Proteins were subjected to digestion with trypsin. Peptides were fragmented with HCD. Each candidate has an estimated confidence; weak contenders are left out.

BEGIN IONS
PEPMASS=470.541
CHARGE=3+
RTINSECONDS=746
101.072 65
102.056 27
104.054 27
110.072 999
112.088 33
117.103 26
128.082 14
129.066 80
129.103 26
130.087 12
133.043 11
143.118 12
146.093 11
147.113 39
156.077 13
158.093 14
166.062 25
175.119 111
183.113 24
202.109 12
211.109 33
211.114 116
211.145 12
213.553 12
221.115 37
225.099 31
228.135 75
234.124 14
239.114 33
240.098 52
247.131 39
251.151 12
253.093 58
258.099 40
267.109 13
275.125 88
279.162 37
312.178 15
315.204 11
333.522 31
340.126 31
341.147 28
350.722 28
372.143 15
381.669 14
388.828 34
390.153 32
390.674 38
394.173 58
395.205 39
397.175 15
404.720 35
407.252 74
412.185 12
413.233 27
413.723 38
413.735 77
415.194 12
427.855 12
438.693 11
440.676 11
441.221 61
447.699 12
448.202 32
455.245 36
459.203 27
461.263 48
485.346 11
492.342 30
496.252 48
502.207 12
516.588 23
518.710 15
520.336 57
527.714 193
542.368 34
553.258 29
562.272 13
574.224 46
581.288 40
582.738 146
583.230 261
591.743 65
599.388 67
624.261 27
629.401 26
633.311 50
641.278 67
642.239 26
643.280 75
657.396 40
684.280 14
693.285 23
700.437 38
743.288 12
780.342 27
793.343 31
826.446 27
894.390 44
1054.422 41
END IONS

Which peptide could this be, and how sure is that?
GAVQC(cam)TC(cam)HTGYR
Certainty: high, 99%

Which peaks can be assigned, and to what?
101.072 -> a2, 110.072 -> H immonium, 112.088 -> R-NH3 immonium, 129.066 -> b2, 133.043 -> C(cam) immonium, 158.093 -> y1-NH3, 175.119 -> y1, 228.135 -> b3, 239.114 -> internal HT, 395.205 -> y3, 397.175 -> y6(2+), 427.855 -> y10(3+), 438.693 -> y7-H2O(2+), 447.699 -> y7(2+), 459.203 -> internal AVQC(cam), 496.252 -> y4, 518.710 -> y8-H2O(2+), 527.714 -> y8(2+), 582.738 -> y9-H2O(2+), 583.230 -> y9-NH3(2+), 591.743 -> y9(2+), 633.311 -> y5, 641.278 -> y10(2+), 793.343 -> y6, 894.390 -> y7, 1054.422 -> y8